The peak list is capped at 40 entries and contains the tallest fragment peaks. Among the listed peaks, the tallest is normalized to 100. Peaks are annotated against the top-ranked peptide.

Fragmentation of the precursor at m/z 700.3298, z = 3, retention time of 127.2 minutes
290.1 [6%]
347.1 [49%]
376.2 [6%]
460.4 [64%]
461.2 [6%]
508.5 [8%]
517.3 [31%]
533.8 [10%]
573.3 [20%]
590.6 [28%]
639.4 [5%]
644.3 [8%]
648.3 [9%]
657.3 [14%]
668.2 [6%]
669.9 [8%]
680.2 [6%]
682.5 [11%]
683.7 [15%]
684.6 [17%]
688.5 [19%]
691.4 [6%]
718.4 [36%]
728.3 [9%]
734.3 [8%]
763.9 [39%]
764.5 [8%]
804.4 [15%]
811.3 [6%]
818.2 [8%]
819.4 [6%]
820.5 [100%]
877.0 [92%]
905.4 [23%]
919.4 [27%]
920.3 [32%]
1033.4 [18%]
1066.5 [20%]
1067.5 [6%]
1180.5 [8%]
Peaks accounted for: 290.1 = y2, 347.1 = y3, 460.4 = y8^2, 517.3 = b7^2, 533.8 = y9^2, 573.3 = y5, 590.6 = b8^2 or y10^2, 639.4 = b9-H2O^2, 644.3 = y6, 648.3 = b9^2, 683.7 = y12^2, 728.3 = b10^2, 734.3 = b4, 763.9 = b11^2, 804.4 = y7, 811.3 = b12-H2O^2, 820.5 = b12^2, 877.0 = b13^2, 905.4 = b14^2, 919.4 = y8, 920.3 = b6, 1033.4 = b7, 1066.5 = y9, 1067.5 = y9 M+1, 1180.5 = b8
Best candidate: [TMT6plex]-DM[Oxidation]NQGELFDC[Carbamidomethyl]ALLGDR 0.99
Modifications: a TMT 6/10/11-plex tag on the N-terminus, oxidation on M2 and carbamidomethylation on C10
Calculated mass: 2097.9662 Da
Explained intensity: 80%
Bond coverage: 10 of 15
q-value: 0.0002
Protein's organism: Homo sapiens
Residues the ladder does not order: D1-Q4, G5-E6, D15-R16

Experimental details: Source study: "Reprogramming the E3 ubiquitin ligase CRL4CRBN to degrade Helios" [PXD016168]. The sample under study is from Homo sapiens. Experimental condition: run type: fraction series; strain: Jurkat; material: cells; health: T-cell acute lymphoblastic leukemia cell line; time: 4 hours; tmt channels: vehicle (DMSO) x3, ALV1 1 µM, ALV2 1 µM; fraction: 5. Proteins were subjected to digestion with trypsin. Run on Orbitrap Fusion Lumos, fragmented with CID. The fragment scans are low resolution (about ±0.5 m/z).